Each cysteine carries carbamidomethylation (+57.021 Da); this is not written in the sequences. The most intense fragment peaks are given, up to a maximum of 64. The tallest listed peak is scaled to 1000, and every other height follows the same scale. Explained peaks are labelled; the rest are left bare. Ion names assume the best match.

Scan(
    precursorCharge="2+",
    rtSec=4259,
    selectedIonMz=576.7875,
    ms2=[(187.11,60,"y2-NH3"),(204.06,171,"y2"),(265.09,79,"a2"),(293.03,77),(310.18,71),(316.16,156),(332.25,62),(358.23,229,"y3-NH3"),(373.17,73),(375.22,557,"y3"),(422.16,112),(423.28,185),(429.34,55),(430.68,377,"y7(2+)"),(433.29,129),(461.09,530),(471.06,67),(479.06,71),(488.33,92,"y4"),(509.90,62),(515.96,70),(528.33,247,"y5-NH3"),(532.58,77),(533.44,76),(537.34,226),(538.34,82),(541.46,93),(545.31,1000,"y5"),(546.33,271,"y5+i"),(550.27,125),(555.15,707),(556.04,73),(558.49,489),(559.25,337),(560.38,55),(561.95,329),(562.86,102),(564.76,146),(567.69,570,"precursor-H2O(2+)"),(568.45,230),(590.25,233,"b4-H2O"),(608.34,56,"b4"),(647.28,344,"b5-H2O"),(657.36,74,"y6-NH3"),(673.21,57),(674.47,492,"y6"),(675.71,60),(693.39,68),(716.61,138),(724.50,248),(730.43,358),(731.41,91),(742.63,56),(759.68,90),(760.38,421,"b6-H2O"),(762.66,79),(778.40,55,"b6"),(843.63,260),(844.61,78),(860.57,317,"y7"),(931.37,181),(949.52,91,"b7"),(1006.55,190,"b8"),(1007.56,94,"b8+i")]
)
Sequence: EYWEGLK[Carbamyl]GK - 0.90
Mods: carbamylation on K7 | Calculated mass: 1151.5611 Da | Precursor error: -0.6 ppm | Bond coverage: 7 of 8 | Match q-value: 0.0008 | Protein: Foldase protein PrsA (prsA, P24327) | Residues the ladder does not order: E1-Y2

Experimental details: Species of origin: Bacillus subtilis subsp. subtilis str. 168. Recorded for this sample: strain: 168 trp+; material: cells; extract: Lys-C digest; method: LTQ Orbitrap Elite, CID. Ions fragmented via CID. Fragments were measured at unit resolution, so match them within 0.5 m/z.